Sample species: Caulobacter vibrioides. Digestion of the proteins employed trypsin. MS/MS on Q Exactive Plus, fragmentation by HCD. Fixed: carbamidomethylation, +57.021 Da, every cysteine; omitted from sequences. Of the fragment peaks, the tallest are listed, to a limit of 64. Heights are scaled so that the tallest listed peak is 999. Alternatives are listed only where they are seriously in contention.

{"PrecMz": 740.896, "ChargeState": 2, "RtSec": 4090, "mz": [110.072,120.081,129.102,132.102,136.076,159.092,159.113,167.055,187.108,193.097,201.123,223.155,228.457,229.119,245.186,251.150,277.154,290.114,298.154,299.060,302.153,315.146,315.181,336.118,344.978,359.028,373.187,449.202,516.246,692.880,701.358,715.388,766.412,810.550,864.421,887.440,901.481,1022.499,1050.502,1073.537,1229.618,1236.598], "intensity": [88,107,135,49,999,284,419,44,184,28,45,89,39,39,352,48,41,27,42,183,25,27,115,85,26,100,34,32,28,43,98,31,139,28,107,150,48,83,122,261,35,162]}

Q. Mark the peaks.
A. imm(Y) (136.076), a2 (159.113), y2 (245.186), imm(W) (159.092), b10 (1073.537), b2 (187.108), b11 (1236.598), int(WK) (315.181), imm(F) (120.081), int(DGY) (336.118), y1 (132.102), int(YL) (277.154), b3 (373.187), int(DGYL) (449.202), int(PFVDG) (516.246)

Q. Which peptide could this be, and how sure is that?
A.
* SVWKGPFVDGYLL | 99%

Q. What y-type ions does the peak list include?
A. y1 and y2.

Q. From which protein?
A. Small ribosomal subunit protein uS19 (rpsS, B8H4D8), residues 4 to 16.

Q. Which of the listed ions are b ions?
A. b2, b3, b10 and b11.